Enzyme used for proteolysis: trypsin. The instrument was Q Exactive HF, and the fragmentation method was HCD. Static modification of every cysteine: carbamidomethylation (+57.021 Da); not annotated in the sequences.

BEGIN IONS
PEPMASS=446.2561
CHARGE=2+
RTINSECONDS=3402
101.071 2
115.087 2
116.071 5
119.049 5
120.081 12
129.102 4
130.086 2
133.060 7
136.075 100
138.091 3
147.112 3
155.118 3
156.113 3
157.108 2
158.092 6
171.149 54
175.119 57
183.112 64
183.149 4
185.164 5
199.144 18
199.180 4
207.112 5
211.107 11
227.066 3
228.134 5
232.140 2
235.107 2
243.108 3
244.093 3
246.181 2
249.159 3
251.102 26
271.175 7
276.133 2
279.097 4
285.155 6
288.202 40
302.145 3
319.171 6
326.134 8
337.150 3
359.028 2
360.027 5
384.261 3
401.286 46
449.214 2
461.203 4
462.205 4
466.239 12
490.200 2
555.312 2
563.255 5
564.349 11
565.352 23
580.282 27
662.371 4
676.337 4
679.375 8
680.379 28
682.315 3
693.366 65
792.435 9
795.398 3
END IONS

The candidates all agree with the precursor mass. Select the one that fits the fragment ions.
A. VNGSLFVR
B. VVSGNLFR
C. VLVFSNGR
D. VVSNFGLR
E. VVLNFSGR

The answer is E. Count of matched b and y ions: 2 for A, 4 for B, 4 for C, 5 for D and 8 for E.

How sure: secure
Peak labels: [(120.081, "imm. F"), (157.108, "y1-H2O"), (158.092, "y1-NH3"), (171.149, "a2"), (175.119, "y1"), (199.144, "b2"), (232.140, "y2"), (302.145, "y3-NH3"), (319.171, "y3"), (449.214, "y4-NH3"), (466.239, "y4"), (563.255, "y5-NH3"), (580.282, "y5"), (676.337, "y6-NH3"), (693.366, "y6"), (792.435, "y7")]